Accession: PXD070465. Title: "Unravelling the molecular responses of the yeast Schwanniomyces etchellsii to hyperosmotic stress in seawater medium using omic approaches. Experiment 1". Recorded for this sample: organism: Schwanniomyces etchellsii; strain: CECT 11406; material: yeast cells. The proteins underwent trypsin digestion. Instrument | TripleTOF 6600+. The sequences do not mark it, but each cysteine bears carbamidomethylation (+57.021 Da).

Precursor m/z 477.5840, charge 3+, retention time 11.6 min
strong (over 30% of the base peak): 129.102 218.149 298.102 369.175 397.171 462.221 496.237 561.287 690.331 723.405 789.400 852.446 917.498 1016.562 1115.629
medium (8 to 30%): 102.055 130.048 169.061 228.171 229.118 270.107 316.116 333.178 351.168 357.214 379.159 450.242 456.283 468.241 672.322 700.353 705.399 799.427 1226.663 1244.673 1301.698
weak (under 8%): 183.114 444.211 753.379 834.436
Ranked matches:
1. EGEVVKVEVEDAK [secure]
Molecular formula: C61H103N15O24
Theoretical neutral mass: 1429.7300 Da
Error: +0.1 ppm
Intensity explained: 85%
Cleavages seen: 11 of 12
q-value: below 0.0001
Measured neutral mass: 1429.730 Da
Matched peaks: 218.149 = y2, 333.178 = y3, 462.221 = y4, 561.287 = y5, 690.331 = y6, 789.400 = y7, 917.498 = y8, 1016.562 = y9, 1115.629 = y10, 1244.673 = y11, 1301.698 = y12, 316.116 = b3, 129.102 = y1-H2O, 444.211 = y4-H2O, 672.322 = y6-H2O, 450.242 = y8-H2O++, 1226.663 = y11-H2O, 169.061 = b2-H2O, 298.102 = b3-H2O, 397.171 = b4-H2O, 496.237 = b5-H2O, 723.405 = b7-H2O, 852.446 = b8-H2O, 102.055 = a1, 228.171 = internal VK, 229.118 = internal EV, 357.214 = internal KVE, 456.283 = internal EVVK